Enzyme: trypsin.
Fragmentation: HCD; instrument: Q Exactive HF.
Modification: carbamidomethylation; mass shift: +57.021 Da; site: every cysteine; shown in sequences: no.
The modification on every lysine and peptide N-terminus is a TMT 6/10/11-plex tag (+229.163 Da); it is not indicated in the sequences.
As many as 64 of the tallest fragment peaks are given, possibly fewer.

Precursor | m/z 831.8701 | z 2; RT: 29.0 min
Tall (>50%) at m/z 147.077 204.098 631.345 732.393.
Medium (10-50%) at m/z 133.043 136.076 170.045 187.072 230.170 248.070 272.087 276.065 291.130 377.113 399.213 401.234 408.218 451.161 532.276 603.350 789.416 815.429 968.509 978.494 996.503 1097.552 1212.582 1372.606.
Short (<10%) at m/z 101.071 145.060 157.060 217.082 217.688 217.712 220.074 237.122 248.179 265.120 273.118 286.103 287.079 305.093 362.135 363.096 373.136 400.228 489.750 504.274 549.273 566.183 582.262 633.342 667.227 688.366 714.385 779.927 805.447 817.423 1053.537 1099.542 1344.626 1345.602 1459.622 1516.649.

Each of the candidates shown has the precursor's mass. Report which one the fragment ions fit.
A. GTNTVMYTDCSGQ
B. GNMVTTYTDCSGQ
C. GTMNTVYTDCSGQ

Best fit: B
For the b and y ions, the match counts are 12 for A, 14 for B and 12 for C.

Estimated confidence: confident, 99%
Peak annotations:
imm. Q	101.07
imm. C(cam)	133.04
imm. Y	136.08
internal SG	145.06
y1	147.08
y2-NH3	187.07
y2	204.10
internal TD	217.08
internal CS-CO	220.07
intact tag	230.17
internal TY-CO	237.12
internal CS	248.07
internal TY	265.12
y3-H2O	273.12
internal DC	276.07
internal CSG-H2O	287.08
y3	291.13
internal CSG	305.09
internal DCS	363.10
internal TDC	377.11
b2	401.23
y4	451.16
b3	532.28
y5	566.18
a4	603.35
b4	631.35
b5-H2O	714.39
b5	732.39
b6-H2O	815.43
a7	968.51
b7-H2O	978.49
b7	996.50
b8	1097.55
b9	1212.58
b10	1372.61
b12	1516.65